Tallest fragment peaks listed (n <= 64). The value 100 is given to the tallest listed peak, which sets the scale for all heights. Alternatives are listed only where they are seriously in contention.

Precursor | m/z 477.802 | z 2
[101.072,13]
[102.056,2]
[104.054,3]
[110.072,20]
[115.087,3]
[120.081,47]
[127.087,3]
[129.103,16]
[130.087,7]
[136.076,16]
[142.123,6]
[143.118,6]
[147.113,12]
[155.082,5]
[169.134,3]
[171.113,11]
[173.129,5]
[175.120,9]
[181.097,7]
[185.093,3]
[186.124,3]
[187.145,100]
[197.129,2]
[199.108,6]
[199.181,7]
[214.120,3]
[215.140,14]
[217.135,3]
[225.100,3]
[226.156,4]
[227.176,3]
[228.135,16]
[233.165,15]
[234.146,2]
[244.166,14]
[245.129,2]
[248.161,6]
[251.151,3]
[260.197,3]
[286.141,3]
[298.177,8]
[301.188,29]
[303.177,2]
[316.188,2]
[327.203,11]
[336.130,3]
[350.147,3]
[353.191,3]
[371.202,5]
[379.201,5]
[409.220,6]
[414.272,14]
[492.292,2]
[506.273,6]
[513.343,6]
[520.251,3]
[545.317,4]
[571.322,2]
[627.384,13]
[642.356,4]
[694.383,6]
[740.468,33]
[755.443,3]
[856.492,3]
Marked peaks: y1+ at 147.113, y2+ at 244.166, y3+ at 301.188, y4+ at 414.272, y5+ at 513.343, y6+ at 627.384, y7+ at 740.468, b2+ at 215.140, y1-H2O+ at 129.103, y1-NH3+ at 130.087, y2-H2O+ at 226.156, b2-H2O+ at 197.129, a2+ at 187.145, int GP-CO at 127.087, int LG-CO at 143.118, int GP at 155.082, int LG at 171.113, int NV-CO at 186.124, int II-CO at 199.181, int NV at 214.120, int II at 227.176, int IN at 228.135, int INV at 327.203
Suggested sequence: TIINVLGPK (0.99)
Molecular formula: C44H79N11O12; Monoisotopic mass: 953.5910 Da; Share of listed intensity explained: 57%; Bond coverage: 7 of 8; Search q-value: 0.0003; From protein: Dynein heavy chain, cytoplasmic (ro-1, P45443); Protein positions: 510-518; Observed mass: 953.589 Da; Order taken from the database: T1-I2

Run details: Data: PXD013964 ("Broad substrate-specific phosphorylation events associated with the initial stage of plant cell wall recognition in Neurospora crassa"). Taxon: Neurospora crassa. The sample: strain: FGSC 2489; genotype: wild type; medium: Vogel's salts, pre-grown on 2% sucrose; treatment: cellobiose; dose: 0.5%; time: 2 minute. The protease used was trypsin. Mass spectrometer: Q Exactive.